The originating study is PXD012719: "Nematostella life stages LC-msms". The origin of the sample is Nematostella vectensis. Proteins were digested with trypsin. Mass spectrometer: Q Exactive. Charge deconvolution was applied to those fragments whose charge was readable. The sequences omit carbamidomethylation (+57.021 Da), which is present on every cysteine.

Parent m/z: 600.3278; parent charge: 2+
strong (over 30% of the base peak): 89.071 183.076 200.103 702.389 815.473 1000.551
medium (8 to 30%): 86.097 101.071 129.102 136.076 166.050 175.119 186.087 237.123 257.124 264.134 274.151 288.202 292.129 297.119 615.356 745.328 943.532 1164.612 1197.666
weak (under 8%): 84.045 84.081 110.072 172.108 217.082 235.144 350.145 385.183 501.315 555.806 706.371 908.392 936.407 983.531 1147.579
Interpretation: AQGQLSNNVLR, 0.99
Chemical formula: C49H86N18O17
Precursor mass error: -0.7 ppm
Share of listed intensity explained: 68%
Bonds covered: 8 of 10
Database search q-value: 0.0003
Species: Nematostella vectensis
Ions assigned: 175.12 [y1], 288.20 [y2], 501.32 [y4], 615.36 [y5], 702.39 [y6], 815.47 [y7], 943.53 [y8], 1000.55 [y9], 200.10 [b2], 257.12 [b3], 385.18 [b4], 983.53 [y9-NH3], 555.81 [y10-H2O^2], 183.08 [b2-NH3], 172.11 [a2], 186.09 [internal-QG], 84.05 [imm(Q-NH3)], 86.10 [imm(L/I)], 101.07 [imm(Q)]